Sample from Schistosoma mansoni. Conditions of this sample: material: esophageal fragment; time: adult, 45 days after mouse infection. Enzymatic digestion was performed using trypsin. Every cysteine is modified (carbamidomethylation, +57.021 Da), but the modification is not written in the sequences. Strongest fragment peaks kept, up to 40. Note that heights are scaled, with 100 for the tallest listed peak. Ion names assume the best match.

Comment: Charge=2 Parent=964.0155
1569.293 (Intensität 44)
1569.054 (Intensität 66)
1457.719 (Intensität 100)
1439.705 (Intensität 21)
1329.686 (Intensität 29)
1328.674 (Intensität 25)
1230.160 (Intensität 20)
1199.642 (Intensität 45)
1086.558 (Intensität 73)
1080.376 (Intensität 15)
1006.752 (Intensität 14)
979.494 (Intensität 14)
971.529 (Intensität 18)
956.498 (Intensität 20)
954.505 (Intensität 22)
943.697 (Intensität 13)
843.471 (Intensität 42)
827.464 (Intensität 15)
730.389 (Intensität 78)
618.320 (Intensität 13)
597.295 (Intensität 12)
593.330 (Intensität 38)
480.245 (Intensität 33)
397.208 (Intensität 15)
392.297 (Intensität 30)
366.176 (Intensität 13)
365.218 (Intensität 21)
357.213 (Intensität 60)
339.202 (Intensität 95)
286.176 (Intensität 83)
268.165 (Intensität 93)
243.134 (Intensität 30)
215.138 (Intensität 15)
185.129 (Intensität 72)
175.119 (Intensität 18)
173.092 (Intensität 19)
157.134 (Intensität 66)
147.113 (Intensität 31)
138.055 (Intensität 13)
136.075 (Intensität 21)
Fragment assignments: y1 at 147.113 | y3 at 365.218 | y4 at 480.245 | y5 at 593.330 | y6 at 730.389 | y7 at 843.471 | y8 at 971.529 | y9 at 1086.558 | y10 at 1199.642 | y11 at 1328.674 | y12 at 1457.719 | b2 at 185.129 | b3 at 286.176 | b4 at 357.213 | b9 at 956.498 | y8-17 at 954.505 | y12-18 at 1439.705 | b3-18 at 268.165 | b4-18 at 339.202 | a2 at 157.134 | internal-TA at 173.092 | internal-LT at 215.138 | internal-LE at 243.134 | internal-HLD at 366.176 | y11 13C at 1329.686
Rank 1: ALTALEEIDQLHLDFAK - confident, 99%
Molecular formula: C87H139N21O28
Bond coverage: 14 of 16
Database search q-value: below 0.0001
Taxon: Schistosoma mansoni
Neutral mass: 1926.016 Da